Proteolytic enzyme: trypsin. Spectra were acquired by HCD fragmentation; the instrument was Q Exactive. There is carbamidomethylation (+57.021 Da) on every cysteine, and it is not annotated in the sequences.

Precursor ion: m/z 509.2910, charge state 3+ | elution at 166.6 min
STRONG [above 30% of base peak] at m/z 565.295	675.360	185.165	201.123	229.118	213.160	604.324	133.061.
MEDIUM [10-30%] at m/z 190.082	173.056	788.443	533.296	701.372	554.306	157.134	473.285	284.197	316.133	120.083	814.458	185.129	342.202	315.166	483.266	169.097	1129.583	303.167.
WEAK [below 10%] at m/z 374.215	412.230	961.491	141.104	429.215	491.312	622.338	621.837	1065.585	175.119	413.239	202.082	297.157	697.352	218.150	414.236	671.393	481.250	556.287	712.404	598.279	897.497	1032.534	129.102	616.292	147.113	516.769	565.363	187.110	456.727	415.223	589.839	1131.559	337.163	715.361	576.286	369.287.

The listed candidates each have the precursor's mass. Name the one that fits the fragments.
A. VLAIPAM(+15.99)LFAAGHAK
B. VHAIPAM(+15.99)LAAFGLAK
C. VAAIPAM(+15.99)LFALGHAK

VLAIPAM(+15.99)LFAAGHAK, labeled A. b and y ions matched: 17 for A, 2 for B and 3 for C.

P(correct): 99%
Fragment assignments: immonium F 120.083, y1-H2O 129.102, y1 147.113, int LA-CO 157.134, int PA 169.097, int LA 185.129, a2 185.165, y2-NH3 201.123, b2 213.160, y2 218.150, b3 284.197, int PAM(+15.99) 316.133, int AAGH 337.163, y4 412.230, int IPAM(+15.99) 429.215, y9 2+ 481.250, y5 483.266, y10 2+ 516.769, y11-CH4SO 2+ 533.296, y6 554.306, y11 2+ 565.295, int PAM(+15.99)LF 576.286, y12-CH4SO 2+ 589.839, y12 2+ 621.837, y12 2+ isotope 622.338, y7 701.372, b7 712.404, y8 814.458, y9-CH4SO 897.497, y9 961.491, y10 1032.534, y11-CH4SO 1065.585, y11 1129.583
Another precursor seems to contribute: DLLAMVQAR, 2+, precursor 508.78. Ions: y1 175.119, b2 229.118, b3 342.202, y3 374.215, b4 413.239, y4 473.285, y5 604.324, y6 675.360, y7 788.443